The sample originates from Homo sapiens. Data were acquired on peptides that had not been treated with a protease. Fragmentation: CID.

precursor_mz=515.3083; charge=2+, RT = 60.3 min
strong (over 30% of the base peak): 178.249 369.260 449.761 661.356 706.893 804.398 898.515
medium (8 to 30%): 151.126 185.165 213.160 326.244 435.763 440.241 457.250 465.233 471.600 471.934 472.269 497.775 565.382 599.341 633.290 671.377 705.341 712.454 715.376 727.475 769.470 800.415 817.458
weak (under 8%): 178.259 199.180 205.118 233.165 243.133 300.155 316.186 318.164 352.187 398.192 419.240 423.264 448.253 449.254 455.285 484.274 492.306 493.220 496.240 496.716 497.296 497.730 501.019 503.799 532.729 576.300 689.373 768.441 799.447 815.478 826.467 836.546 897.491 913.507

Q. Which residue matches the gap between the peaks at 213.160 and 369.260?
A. Taking the difference yields 156.100, in agreement with arginine (R), residue mass 156.101.

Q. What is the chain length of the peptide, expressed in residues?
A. A total of 9 residues.

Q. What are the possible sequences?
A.
  LVRPVFGEL (confidence 99%)

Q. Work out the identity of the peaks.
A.
y3 +GEL 318.164
y4 +F 465.233
y6 +PV 661.356
y7 +R 817.458
b2 +LV 213.160
b3 +R 369.260
b5 +PV 565.382
b6 +F 712.454
b7 +G 769.470
b8 +E 898.515
b8²⁺ 449.761
y2-H2O 243.133
y3-H2O 300.155
y7-H2O 799.447
a2 185.165
Probable second peptide in the scan: VLIEGSINSV [z=2] - y2 205.118, b3 326.244, b4 455.285, y6 576.300, b6 599.341, y7 705.341, b8 826.467